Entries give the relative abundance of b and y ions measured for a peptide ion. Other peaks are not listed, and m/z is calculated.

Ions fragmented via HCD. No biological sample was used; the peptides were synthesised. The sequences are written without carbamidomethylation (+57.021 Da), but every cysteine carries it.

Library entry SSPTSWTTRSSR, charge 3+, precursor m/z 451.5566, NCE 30
175.071[10] b2
175.119[5] y1
262.151[1] y2
303.670[2] y5^2+
349.183[1] y3
354.193[3] y6^2+
447.233[9] y7^2+
490.749[37] y8^2+
505.284[1] y4
541.273[58] y9^2+
546.259[12] b10^2+
589.799[100] y10^2+
606.332[1] y5
633.315[2] y11^2+

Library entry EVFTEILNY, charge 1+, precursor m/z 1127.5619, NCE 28
182.081[1] y1
229.118[14] b2
296.124[14] y2
376.187[17] b3
409.208[5] y3
477.234[27] b4
522.292[6] y4
606.277[100] b5
651.335[2] y5
719.361[96] b6
752.383[2] y6
832.445[25] b7
899.451[1] y7
946.488[5] b8

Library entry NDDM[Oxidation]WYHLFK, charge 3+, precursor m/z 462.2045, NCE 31
147.113[100] y1
230.077[32] b2
272.666[16] y4^2+
294.181[84] y2
345.104[6] b3
354.197[39] y5^2+
407.265[65] y3
447.237[33] y6^2+
492.139[6] b4
520.755[39] y7^2+
544.324[77] y4
578.268[20] y8^2+
635.782[15] y9^2+
707.388[73] y5
893.467[48] y6

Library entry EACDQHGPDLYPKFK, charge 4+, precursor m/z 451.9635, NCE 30
147.113[9] y1
201.087[1] b2
260.168[21] y4^2+
294.181[25] y2
336.524[1] y8^3+
341.700[4] y5^2+
398.242[4] y6^2+
401.217[1] y10^3+
422.276[8] y3
482.245[9] y12^3+
504.282[4] y8^2+
519.329[100] y4
532.792[9] y9^2+
535.589[6] y13^3+
601.322[10] y10^2+
682.392[15] y5
722.865[1] y12^2+
795.476[4] y6
802.880[1] y13^2+
910.503[4] y7
1007.556[3] y8
1064.578[3] y9

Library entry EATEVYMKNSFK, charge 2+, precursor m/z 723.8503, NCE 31
147.113[15] y1
201.087[15] b2
294.181[7] y2
302.135[13] b3
381.213[10] y3
431.177[18] b4
459.231[7] y7^2+
495.256[20] y4
508.765[10] y8^2+
530.246[6] b5
573.287[6] y9^2+
623.351[22] y5
623.810[25] y10^2+
659.329[11] y11^2+
693.309[4] b6
754.392[36] y6
917.455[100] y7
1016.523[46] y8
1145.566[18] y9
1153.519[1] b10
1246.614[14] y10
1300.588[1] b11

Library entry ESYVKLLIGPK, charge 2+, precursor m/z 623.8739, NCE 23
217.082[8] b2
244.166[21] y2
301.187[56] y3
380.145[56] b3
414.271[20] y4
479.214[22] b4
515.837[97] y9^2+
527.355[22] y5
559.353[97] y10^2+
640.439[64] y6
720.393[6] b6
768.534[100] y7
867.603[48] y8
946.561[14] b8
1003.582[6] b9
1030.666[16] y9

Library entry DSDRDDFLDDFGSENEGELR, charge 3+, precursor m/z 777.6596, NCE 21
175.119[15] y1
203.066[3] b2
288.203[21] y2
359.180[3] y6^2+
417.246[6] y3
423.701[4] y7^2+
426.162[3] b7^2+
467.217[15] y8^2+
474.194[4] b4
474.267[42] y4
482.704[17] b8^2+
495.728[19] y9^2+
540.217[12] b9^2+
569.262[27] y10^2+
589.221[2] b5
597.731[51] b10^2+
603.310[22] y5
626.776[8] y11^2+
671.265[24] b11^2+
684.289[7] y12^2+
699.776[28] b12^2+
704.248[7] b6
717.353[57] y6
740.831[7] y13^2+
743.292[16] b13^2+
807.813[7] b14^2+
814.365[3] y14^2+
846.395[35] y7
851.317[36] b7
864.835[2] b15^2+
929.356[17] b16^2+
933.427[39] y8
964.401[30] b8
990.449[100] y9
1022.388[5] b18^2+
1078.930[2] b19^2+
1079.428[19] b9
1137.517[12] y10
1194.455[61] b10
1252.544[6] y11
1341.523[17] b11
1367.571[8] y12
1398.544[8] b12

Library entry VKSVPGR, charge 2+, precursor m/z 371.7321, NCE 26
175.119[11] y1
228.171[7] b2
315.203[2] b3
322.198[19] y6^2+
329.193[18] y3
414.271[15] b4
428.262[10] y4
515.294[100] y5
568.345[2] b6
643.389[6] y6

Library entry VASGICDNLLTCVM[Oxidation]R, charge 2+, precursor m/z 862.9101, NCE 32
171.113[42] b2
175.119[72] y1
258.145[32] b3
315.166[35] b4
322.154[25] y2
421.223[21] y3
428.250[19] b5
581.253[53] y4
682.301[100] y5
703.308[5] b7
795.385[98] y6
908.469[34] y7
930.435[5] b9
1022.512[38] y8
1137.539[49] y9
1297.570[85] y10
1403.666[10] b13
1410.654[5] y11
1467.675[4] y12
1554.707[9] y13

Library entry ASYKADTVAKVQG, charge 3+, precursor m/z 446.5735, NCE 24
159.076[18] b2
204.098[6] y2
251.653[4] y5^2+
301.187[7] y6^2+
303.166[10] y3
318.653[2] b6^2+
369.177[7] b7^2+
431.261[12] y4
450.235[3] b4
502.298[100] y5
508.790[6] y10^2+
521.272[3] b5
590.322[37] y11^2+
601.367[11] y6
631.841[3] b12^2+
633.838[37] y12^2+
636.299[14] b6
702.414[3] y7
737.346[63] b7
817.441[2] y8
836.415[4] b8
888.479[7] y9

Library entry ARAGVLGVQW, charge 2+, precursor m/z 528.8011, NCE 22
205.097[100] y1
228.140[4] b5^2+
284.682[1] b6^2+
313.193[6] b7^2+
333.156[57] y2
356.204[1] b4
362.727[41] b8^2+
426.756[30] b9^2+
432.224[3] y3
455.272[15] b5
489.246[8] y4
568.357[25] b6
602.330[6] y5
625.378[27] b7
701.398[1] y6
724.446[77] b8
758.420[1] y7
829.457[2] y8
852.505[89] b9

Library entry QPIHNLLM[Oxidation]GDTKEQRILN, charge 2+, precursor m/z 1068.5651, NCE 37
226.119[11] b2
339.203[21] b3
476.262[19] b4
515.330[15] y4
643.389[66] y5
772.431[16] y6
1001.574[100] y8
1173.622[54] y10
1320.658[15] y11

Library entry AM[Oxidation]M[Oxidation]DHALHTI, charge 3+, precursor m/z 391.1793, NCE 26
132.102[53] y1
219.080[29] b2
233.150[91] y2
309.604[41] b5^2+
470.194[34] b8^2+
477.229[79] y8^2+
520.718[26] b9^2+
550.747[100] y9^2+
554.330[26] y5
802.322[20] b7
806.416[18] y7

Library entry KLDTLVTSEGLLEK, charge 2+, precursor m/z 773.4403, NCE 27
147.113[28] y1
242.186[22] b2
276.155[35] y2
357.213[40] b3
389.239[25] y3
458.261[12] b4
502.324[5] y4
522.782[6] b10^2+
559.345[27] y5
571.345[38] b5
579.324[5] b11^2+
670.413[47] b6
688.388[10] y6
700.388[5] b13^2+
771.461[15] b7
775.420[38] y7
858.493[8] b8
876.467[100] y8
975.536[97] y9
987.536[9] b9
1044.557[18] b10
1088.620[35] y10
1157.641[34] b11
1189.667[45] y11
1270.725[27] b12
1304.694[89] y12
1399.768[22] b13
1417.778[49] y13